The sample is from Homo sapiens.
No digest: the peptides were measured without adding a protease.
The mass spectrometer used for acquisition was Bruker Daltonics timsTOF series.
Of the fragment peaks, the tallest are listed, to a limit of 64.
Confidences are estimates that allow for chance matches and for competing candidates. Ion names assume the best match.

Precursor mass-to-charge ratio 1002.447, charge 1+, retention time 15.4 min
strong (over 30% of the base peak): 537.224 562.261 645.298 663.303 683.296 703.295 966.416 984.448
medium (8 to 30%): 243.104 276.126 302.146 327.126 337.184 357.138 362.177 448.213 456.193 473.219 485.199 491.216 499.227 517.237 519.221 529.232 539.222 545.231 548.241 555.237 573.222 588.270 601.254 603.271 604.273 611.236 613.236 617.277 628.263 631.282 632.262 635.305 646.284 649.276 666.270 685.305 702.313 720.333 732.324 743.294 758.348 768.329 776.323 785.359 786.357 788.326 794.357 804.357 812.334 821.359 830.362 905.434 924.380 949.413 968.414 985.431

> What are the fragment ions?
m/z 555.237: y5
m/z 683.296: y6 +Q
m/z 830.362: y7 +F
m/z 448.213: b4
m/z 562.261: b5 +N
m/z 663.303: b6 +T
m/z 720.333: b7 +G
m/z 821.359: b8 +T
m/z 537.224: y5-18
m/z 666.270: y6-17
m/z 812.334: y7-18
m/z 545.231: b5-17
m/z 645.298: b6-18
m/z 646.284: b6-17
m/z 702.313: b7-18
m/z 703.295: b7-17
m/z 804.357: b8-17
m/z 635.305: a6
m/z 984.448: precursor-18
m/z 985.431: precursor-17
m/z 243.104: internal QN
m/z 491.216: internal TFQN

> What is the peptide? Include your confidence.
ATFQNTGTY
How sure: 0.99

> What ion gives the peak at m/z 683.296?
The annotation at m/z 683.296 is y6, which stands for the last 6 residues (QNTGTY), charge 1+.

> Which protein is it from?
Macrophage colony-stimulating factor 1 receptor (CSF1R, P07333), residues 74 to 82.

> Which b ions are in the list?
b4, b5, b6, b7 and b8.